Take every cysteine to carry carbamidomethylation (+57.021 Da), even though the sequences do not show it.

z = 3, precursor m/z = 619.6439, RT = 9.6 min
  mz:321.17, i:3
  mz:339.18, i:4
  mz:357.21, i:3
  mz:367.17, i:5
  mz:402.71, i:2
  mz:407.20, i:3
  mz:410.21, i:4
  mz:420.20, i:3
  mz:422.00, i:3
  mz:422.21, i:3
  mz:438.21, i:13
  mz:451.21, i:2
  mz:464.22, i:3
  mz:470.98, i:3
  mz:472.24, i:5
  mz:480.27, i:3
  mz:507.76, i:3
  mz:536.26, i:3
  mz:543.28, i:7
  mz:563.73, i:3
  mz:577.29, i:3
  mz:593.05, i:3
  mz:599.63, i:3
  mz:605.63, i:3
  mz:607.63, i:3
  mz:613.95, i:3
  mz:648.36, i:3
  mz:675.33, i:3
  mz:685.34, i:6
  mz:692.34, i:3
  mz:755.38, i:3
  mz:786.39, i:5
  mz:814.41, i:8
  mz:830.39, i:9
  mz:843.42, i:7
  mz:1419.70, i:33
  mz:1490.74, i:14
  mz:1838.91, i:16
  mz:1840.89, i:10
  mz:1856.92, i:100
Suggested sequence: AGTHAPGTHALGTHAQSSR
Posterior probability: 0.90
Close rivals: -
PTMs: none | Formula: C76H121N29O26 | Precursor error: +3.3 ppm | Share of listed intensity explained: 76% | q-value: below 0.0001 | From protein: Basic proline-rich protein (BruAb1_1043, Q57D92) | Observed mass: 1855.910 Da | Residues whose order the peaks leave open: A1-T3, P6-H9, H14-R19
Assigned peaks: 1856.92: parent | 1419.70: y14 | 1490.74: y15 | 438.21: b5 | 830.39: b9 | 814.41: y16++ | 543.28: y16+++ | 843.42: y8 | 685.34: y6 | 367.17: b4 | 786.39: y7 | 410.21: a5 | 339.18: a4 | 507.76: b11++ | 422.21: y8++ | 464.22: PGTHA internal | 420.20: b5-H2O | 675.33: b8-H2O | 536.26: b12++ | 407.20: THAP internal | 451.21: b10++

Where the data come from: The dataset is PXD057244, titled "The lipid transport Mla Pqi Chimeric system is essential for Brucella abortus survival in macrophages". Species sampled: Brucella abortus. The sample: material: cell lysate; extract: Strep-tag affinity pull-down of MpcA (MagStrep XT beads). The digesting enzyme was trypsin. Mass spectrometer used: timsTOF Pro.